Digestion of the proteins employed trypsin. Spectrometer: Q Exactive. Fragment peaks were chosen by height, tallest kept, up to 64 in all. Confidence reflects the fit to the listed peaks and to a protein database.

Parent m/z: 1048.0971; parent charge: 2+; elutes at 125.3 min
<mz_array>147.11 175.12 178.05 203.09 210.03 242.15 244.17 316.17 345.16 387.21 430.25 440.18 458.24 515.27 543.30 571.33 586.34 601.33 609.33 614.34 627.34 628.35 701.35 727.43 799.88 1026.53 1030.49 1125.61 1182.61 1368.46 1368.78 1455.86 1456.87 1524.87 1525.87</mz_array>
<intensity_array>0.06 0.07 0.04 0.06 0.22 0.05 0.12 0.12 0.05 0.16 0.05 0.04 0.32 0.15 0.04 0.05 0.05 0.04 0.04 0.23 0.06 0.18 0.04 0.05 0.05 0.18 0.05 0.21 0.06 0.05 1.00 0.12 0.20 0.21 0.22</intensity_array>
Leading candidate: AMLAAIGVPSVETLISQAVPK, very likely, 90%
Modifications: none
Calculated mass: 2094.1759 Da
Mass error: +1.8 ppm
Bond coverage: 9 of 20
Order not shown by the fragments: A1-M2, P9-V19
Ion assignments: 1368.78 is y13, 458.24 is b5, 1525.87 is y15 M+1, 1524.87 is y15, 628.35 is b7, 387.21 is b4, 244.17 is y2, 316.17 is b3, 627.34 is internal-PSVETL, 203.09 is b2, 147.11 is y1, 430.25 is a5, 727.43 is b8, 571.33 is b6, 242.15 is internal-AIG